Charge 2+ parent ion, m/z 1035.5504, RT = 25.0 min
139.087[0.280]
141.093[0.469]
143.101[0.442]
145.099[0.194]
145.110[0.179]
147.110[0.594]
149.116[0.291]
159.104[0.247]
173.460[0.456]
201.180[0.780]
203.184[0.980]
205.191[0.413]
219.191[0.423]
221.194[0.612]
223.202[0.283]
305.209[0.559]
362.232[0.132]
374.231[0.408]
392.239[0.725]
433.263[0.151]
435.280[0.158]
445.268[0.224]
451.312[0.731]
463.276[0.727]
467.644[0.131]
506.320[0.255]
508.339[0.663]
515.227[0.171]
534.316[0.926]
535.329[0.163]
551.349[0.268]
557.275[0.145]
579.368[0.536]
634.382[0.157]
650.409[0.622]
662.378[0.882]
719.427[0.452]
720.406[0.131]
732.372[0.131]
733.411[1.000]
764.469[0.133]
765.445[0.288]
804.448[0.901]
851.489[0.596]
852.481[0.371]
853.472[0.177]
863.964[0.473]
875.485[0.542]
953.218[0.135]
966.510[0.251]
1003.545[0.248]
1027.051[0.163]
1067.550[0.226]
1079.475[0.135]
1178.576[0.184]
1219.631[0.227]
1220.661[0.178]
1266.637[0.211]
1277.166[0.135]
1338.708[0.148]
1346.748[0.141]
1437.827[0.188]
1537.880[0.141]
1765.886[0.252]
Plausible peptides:
1) [iTRAQ8plex]-SAAQAAAQTN[Deamidated]SNAAGK[iTRAQ8plex] [0.75]
2) [iTRAQ8plex]-SAAQAAAQTNSN[Deamidated]AAGK[iTRAQ8plex] [0.25]
Protein match: SERPINE1 mRNA binding protein 1 (SERBP1, A0A0B8RT83)
Taxon: Sus scrofa
Neutral mass: 2069.086 Da
Ions assigned for the first candidate:
| m/z | ion |
|---|---|
| 305.21 | intact tag |
| 392.24 | b_1 |
| 435.28 | a_2 |
| 445.27 | b_2-H2O |
| 451.31 | y_1 |
| 463.28 | b_2 |
| 506.32 | a_3 |
| 508.34 | y_2 |
| 534.32 | b_3 |
| 579.37 | y_3 |
| 634.38 | a_4 |
| 650.41 | y_4 |
| 662.38 | b_4 |
| 733.41 | b_5 |
| 764.47 | y_5 |
| 804.45 | b_6 |
| 851.49 | y_6 |
| 875.49 | b_7 |
| 966.51 | y_7 |
| 1003.55 | b_8 |
| 1027.05 | parent-NH3++ |
| 1067.55 | y_8 |
| 1178.58 | y_9-NH3 |
| 1219.63 | b_10 |
| 1266.64 | y_10 |

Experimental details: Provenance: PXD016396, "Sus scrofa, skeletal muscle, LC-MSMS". The sample originates from Sus scrofa domesticus. Sample details: run type: fraction series; strain: Duroc x Landrace x Large White crossbred; material: longissimus dorsi skeletal muscle; multiplexed diets: control (1.31% lysine), lysine deficiency (0.83% lysine), lysine rescue, pooled reference; fraction: 8. Digested with trypsin. Instrument and fragmentation method: Orbitrap Fusion, HCD.